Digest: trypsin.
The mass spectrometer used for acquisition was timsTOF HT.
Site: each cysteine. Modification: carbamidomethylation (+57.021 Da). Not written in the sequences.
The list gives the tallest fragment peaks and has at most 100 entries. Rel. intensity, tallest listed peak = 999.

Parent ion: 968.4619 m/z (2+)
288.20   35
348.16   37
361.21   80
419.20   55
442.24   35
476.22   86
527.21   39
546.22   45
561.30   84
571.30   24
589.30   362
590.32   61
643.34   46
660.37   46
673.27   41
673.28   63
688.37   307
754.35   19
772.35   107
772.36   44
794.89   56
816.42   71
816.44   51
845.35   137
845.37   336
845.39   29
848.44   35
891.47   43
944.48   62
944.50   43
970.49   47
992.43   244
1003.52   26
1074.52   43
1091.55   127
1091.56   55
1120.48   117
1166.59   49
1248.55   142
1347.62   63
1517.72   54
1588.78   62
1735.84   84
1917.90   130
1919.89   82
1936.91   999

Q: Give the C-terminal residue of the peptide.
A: R (arginine).

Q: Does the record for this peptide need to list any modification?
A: Negative.

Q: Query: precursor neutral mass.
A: 1934.909 Da, the result of (m/z minus 1.00728) times 2.

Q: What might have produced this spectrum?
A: AEFAGLVQQFPDDDDLR (prob. 99%)

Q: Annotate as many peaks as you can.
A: 288.20 is y2, 845.37 is y7, 992.43 is y8, 1120.48 is y9, 1248.55 is y10, 1347.62 is y11, 1517.72 is y13, 1588.78 is y14, 794.89 is y14++, 1735.84 is y15, 348.16 is b3, 419.20 is b4, 476.22 is b5, 589.30 is b6, 688.37 is b7, 816.42 is b8, 944.48 is b9, 1091.55 is b10, 1074.52 is b10-NH3, 561.30 is a6, 660.37 is a7

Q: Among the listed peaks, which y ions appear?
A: y2, y7, y8, y9, y10, y11, y13, y14 and y15.

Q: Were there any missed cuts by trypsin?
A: No, none.